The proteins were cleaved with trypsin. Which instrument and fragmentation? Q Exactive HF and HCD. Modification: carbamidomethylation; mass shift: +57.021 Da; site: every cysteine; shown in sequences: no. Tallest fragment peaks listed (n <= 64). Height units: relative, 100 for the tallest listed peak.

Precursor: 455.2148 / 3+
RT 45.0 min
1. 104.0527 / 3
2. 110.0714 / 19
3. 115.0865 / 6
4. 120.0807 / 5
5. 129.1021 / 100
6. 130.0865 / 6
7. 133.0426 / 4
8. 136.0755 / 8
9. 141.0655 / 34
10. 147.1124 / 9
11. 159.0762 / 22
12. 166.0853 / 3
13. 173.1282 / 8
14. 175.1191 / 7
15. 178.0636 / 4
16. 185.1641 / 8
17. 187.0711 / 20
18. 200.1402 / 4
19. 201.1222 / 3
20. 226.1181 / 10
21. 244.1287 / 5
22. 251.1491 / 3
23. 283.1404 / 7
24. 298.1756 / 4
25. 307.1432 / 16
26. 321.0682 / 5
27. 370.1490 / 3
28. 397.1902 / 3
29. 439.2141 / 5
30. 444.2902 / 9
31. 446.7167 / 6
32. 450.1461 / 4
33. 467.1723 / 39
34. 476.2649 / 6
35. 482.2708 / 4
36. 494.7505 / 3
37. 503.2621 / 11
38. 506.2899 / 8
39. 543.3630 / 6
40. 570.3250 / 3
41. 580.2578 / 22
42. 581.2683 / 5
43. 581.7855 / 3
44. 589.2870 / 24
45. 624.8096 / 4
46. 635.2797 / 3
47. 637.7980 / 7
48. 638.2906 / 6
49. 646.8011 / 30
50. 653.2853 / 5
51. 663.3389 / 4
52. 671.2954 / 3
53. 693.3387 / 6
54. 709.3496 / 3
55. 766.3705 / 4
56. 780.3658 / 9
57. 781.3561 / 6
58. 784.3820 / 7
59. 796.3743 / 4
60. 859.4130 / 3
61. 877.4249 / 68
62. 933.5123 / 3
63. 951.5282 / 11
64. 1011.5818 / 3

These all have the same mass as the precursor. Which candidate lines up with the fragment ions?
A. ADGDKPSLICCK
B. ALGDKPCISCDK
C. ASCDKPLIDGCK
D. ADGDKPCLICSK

A, peptide ADGDKPSLICCK.

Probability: 99%
Peak assignments: 129.1021 -> y1-H2O, 877.4249 -> y7, 467.1723 -> y3, 646.8011 -> y11++, 589.2870 -> y10++, 580.2578 -> y4, 159.0762 -> a2, 187.0711 -> b2, 307.1432 -> y2, 503.2621 -> y8++, 147.1124 -> y1, 780.3658 -> y6, 173.1282 -> internal SL-CO, 784.3820 -> b8, 637.7980 -> y11-H2O++, 638.2906 -> y11-NH3++, 130.0865 -> y1-NH3, 693.3387 -> y5, 321.0682 -> internal CC, 653.2853 -> b7-H2O, 244.1287 -> internal DK, 439.2141 -> y7++, 766.3705 -> b8-H2O, 450.1461 -> y3-NH3, 298.1756 -> internal PSL, 133.0426 -> C(cam) immonium, 671.2954 -> b7, 859.4130 -> y7-H2O, 201.1222 -> internal SL, 494.7505 -> y8-NH3++